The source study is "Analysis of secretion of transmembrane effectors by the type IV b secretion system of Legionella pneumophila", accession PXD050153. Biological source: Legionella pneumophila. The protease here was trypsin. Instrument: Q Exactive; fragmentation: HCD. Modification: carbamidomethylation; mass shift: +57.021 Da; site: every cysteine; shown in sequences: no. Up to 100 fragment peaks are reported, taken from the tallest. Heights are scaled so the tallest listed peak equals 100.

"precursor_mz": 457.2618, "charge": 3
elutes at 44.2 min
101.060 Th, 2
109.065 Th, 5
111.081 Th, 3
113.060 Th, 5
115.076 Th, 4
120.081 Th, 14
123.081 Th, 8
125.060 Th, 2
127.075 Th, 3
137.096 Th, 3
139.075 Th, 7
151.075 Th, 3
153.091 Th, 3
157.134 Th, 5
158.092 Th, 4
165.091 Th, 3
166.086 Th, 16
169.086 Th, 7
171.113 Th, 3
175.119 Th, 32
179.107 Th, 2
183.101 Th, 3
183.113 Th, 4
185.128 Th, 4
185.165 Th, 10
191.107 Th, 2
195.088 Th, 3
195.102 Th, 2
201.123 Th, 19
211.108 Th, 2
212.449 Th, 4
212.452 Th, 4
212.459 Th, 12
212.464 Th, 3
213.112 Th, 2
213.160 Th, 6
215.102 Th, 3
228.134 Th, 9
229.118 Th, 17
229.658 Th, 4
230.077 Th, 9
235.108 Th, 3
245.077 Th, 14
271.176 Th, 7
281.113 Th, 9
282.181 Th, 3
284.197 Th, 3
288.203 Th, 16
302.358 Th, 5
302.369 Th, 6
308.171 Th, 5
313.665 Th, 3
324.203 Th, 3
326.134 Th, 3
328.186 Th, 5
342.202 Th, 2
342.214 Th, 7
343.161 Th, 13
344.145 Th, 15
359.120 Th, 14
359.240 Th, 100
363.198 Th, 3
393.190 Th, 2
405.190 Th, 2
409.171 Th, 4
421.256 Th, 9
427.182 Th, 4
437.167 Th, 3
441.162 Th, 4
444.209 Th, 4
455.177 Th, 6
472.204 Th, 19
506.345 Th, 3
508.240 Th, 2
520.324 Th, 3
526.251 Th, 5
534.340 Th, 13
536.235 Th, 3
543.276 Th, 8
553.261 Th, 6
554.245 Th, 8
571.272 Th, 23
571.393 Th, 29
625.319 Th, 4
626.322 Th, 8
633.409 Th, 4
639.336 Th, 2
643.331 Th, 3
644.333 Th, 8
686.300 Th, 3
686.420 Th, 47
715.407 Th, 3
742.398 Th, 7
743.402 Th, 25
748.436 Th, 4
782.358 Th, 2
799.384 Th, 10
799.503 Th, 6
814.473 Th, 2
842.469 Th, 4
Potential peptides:
  LNDEVIDLVALR, probability 99%
Chemical formula: C60H104N16O20; Monoisotopic mass: 1368.7613 Da; Precursor mass error: +1.7 ppm; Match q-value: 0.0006; From protein: Large ribosomal subunit protein uL15 (rplO, Q5ZYM4); Species: Legionella pneumophila; Order not fixed by the main ion series: L1-N2
Ion assignments:
| m/z | ion |
|---|---|
| 359.240 | y3 |
| 686.420 | y6 |
| 175.119 | y1 |
| 571.393 | y5 |
| 571.272 | b5 |
| 472.204 | b4 |
| 201.123 | EV-CO internal |
| 229.118 | EV internal |
| 288.203 | y2 |
| 344.145 | DEV internal |
| 245.077 | DE internal |
| 359.120 | NDE internal |
| 343.161 | b3 |
| 799.384 | b7 |
| 185.165 | VI-CO internal |
| 230.077 | ND internal |
| 228.134 | b2 |
| 554.245 | b5-NH3 |
| 543.276 | a5 |
| 342.214 | y3-NH3 |
| 271.176 | y2-NH3 |
| 455.177 | b4-NH3 |
| 213.160 | VI internal |
| 553.261 | b5-H2O |
| 799.503 | y7 |
| 157.134 | AL-CO internal |
| 328.186 | VID internal |
| 158.092 | y1-NH3 |
| 444.209 | a4 |
| 185.128 | AL internal |
| 229.658 | y4 2+ |
| 326.134 | b3-NH3 |
| 171.113 | VA internal |
| 284.197 | LVA internal |
| 342.202 | EVI internal |
| 211.108 | b2-NH3 |
| 782.358 | b7-NH3 |